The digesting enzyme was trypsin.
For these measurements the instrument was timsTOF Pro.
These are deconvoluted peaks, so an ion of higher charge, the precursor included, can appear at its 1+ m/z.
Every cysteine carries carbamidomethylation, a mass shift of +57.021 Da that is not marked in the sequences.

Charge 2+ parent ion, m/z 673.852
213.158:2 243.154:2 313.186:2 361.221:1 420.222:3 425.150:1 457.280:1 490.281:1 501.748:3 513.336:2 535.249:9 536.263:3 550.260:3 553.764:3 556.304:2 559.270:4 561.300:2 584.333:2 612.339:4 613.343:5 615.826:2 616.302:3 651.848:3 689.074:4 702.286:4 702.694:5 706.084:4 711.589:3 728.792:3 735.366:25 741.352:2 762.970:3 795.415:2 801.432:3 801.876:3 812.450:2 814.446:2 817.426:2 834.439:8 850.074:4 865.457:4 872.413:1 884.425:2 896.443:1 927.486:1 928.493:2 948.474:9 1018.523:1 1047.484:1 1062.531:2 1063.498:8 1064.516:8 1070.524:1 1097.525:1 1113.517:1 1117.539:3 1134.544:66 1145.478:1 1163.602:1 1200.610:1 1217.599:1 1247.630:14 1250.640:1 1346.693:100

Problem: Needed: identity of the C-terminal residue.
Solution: Lysine (K)

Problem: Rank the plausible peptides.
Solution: VIADNVK[Lactyl]DWSK (0.90)

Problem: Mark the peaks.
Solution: 1346.693 [p] | 1134.544 [y9] | 735.366 [y5] | 1247.630 [y10] | 948.474 [y7] | 535.249 [y4] | 1063.498 [y8] | 834.439 [y6] | 559.270 [y9-NH3 2+] | 612.339 [b6] | 420.222 [y3] | 213.158 [b2] | 812.450 [b7] | 795.415 [b7-NH3] | 1200.610 [b10] | 927.486 [b8]